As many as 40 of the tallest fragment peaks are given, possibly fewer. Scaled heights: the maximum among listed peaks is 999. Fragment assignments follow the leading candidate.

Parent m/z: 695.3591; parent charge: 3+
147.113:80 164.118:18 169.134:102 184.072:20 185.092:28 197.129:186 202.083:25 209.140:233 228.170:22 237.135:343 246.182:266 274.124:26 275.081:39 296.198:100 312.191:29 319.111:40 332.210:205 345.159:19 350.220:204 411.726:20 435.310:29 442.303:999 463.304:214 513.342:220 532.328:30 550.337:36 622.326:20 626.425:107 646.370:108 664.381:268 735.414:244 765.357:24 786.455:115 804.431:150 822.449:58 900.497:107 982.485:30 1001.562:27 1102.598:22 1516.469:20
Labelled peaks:
147.113 → y1
169.134 → PV-CO internal
184.072 → SN-H2O internal
197.129 → PV internal
202.083 → SN internal
209.140 → a2
228.170 → y2-H2O
237.135 → b2
246.182 → y2
274.124 → C[+57.0215]L internal
275.081 → NC[+57.0215] internal
296.198 → PVV internal
332.210 → b3-H2O
345.159 → C[+57.0215]LA internal
350.220 → b3
411.726 → b8++
435.310 → a4
442.303 → y4
463.304 → b4
513.342 → y5
532.328 → b5-H2O
550.337 → b5
626.425 → y6
646.370 → b6-H2O
664.381 → b6
735.414 → b7
786.455 → y7
804.431 → b8-H2O
822.449 → b8
900.497 → y8
982.485 → b9
1102.598 → y10
Top hit: HVIISNASC[+57.0215]TTNC[+57.0215]LAPVVK (confidence 0.99)
Modified residues: carbamidomethylation on C9 and carbamidomethylation on C13 | Molecular formula: C88H150N26O28S2 | Theoretical neutral mass: 2083.0554 Da | Error: +0.0 ppm | Cleavages seen: 15 of 18 | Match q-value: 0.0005 | Stretches of unproven order: H1-V2, P16-V17

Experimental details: The proteins were cleaved with trypsin.